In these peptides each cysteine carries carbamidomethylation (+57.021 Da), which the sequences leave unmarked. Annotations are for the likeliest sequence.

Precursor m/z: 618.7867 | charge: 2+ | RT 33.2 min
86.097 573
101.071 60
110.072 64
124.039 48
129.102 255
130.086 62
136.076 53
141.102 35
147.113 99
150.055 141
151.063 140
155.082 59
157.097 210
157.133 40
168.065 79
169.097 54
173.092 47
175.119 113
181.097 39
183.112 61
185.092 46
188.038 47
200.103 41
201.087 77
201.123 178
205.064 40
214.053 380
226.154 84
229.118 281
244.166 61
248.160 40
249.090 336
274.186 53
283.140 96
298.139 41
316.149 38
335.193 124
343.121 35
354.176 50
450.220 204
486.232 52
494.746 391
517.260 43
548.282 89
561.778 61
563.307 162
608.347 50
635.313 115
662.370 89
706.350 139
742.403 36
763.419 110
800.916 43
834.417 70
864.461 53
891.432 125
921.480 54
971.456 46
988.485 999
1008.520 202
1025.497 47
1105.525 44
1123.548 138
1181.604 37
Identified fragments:
y9 988.485
y9 2+ 494.746
b2 249.090
y6 706.350
y8 891.432
y5 635.313
y1 175.119
internal PGQ 283.140
y4 548.282
y7 834.417
imm Q 101.071
y9-NH3 2+ 486.232
internal PGQA 354.176
b2-CH4SO 185.092
y9-NH3 971.456
Proposed peptide: TM[Oxidation]PGQASPFER [99%]
Modified residues: oxidation on M2; Chemical formula: C52H81N15O18S; Bonds covered: 7 of 10; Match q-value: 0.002

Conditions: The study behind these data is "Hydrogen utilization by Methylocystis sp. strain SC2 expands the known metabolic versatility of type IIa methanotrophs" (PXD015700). This sample is of Methylocystis hydrogenophila origin. Sample details: strain: SC2; material: cells. The enzyme used for digestion was trypsin. MS instrument: Q Exactive.